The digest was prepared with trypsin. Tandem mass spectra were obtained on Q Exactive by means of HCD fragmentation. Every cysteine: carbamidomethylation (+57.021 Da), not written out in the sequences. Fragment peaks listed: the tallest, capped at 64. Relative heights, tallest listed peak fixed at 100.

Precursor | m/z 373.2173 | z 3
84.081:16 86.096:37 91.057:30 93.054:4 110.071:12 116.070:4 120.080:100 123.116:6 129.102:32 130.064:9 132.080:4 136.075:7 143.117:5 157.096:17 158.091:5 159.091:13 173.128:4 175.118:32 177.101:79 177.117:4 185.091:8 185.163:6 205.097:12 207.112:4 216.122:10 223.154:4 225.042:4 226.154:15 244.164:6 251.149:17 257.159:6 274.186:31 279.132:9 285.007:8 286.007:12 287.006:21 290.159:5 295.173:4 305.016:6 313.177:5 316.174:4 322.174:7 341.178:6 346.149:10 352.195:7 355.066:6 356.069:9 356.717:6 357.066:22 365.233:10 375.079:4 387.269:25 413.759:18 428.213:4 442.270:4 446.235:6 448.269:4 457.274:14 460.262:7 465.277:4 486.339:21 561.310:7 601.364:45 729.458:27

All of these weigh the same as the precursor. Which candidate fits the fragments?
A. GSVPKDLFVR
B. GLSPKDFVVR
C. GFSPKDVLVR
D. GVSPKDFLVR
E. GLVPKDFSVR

C.

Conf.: confident
Fragment annotation: K-NH3 immonium 84.081 | L/I immonium 86.096 | F immonium 120.080 | int. SP-CO 157.096 | y1-NH3 158.091 | y1 175.118 | a2 177.101 | int. SP 185.091 | b2 205.097 | int. PK 226.154 | y2-NH3 257.159 | y2 274.186 | int. PKD 341.178 | y6-NH3++ 356.717 | y6++ 365.233 | y3 387.269 | y7++ 413.759 | int. SPKD 428.213 | y8-H2O++ 448.269 | y8++ 457.274 | y4 486.339 | y5 601.364 | y6 729.458